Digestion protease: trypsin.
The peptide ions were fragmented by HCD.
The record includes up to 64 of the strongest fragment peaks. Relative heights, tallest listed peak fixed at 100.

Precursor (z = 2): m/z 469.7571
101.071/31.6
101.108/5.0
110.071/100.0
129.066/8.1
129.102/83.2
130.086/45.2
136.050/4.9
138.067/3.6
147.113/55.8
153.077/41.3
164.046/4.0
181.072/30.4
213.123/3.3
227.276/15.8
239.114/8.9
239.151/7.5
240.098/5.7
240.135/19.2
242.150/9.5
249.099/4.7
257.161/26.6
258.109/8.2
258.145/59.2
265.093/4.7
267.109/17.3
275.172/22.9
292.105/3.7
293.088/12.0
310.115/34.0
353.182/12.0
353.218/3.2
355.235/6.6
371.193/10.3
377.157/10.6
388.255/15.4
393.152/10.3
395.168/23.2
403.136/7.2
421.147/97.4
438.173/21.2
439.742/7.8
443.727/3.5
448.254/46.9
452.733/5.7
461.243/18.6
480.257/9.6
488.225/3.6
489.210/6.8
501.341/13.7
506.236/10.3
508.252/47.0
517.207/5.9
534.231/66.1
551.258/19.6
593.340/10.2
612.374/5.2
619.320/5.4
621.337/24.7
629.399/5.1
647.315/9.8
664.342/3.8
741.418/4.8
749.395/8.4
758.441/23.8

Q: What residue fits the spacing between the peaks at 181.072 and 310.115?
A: The gap equals 129.043 and corresponds to glutamate (E), which has a residue mass of 129.043.

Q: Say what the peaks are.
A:
147.113	y1
275.172	y2
388.255	y3
501.341	y4
629.399	y5
758.441	y6
181.072	b1
310.115	b2
438.173	b3
551.258	b4
664.342	b5
129.102	y1-H2O
130.086	y1-NH3
257.161	y2-H2O
258.145	y2-NH3
612.374	y5-NH3
741.418	y6-NH3
292.105	b2-H2O
421.147	b3-NH3
534.231	b4-NH3
647.315	b5-NH3
153.077	a1
461.243	parent-NH3 2+
240.098	int. EQ-H2O
242.150	int. QL
258.109	int. EQ
353.182	int. EQL-H2O
355.235	int. QLL
371.193	int. EQL
101.071	imm. Q
101.108	imm. K
110.071	imm. H

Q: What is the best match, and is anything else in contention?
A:
* (carb)-HEQLLQK [high]

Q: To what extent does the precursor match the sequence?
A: Error in ppm: +1.6 (calculated m/z 469.7563).

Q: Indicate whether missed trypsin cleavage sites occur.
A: Zero.

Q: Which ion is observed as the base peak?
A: m/z: 110.071 | Ion: imm. H | Description: the immonium ion of histidine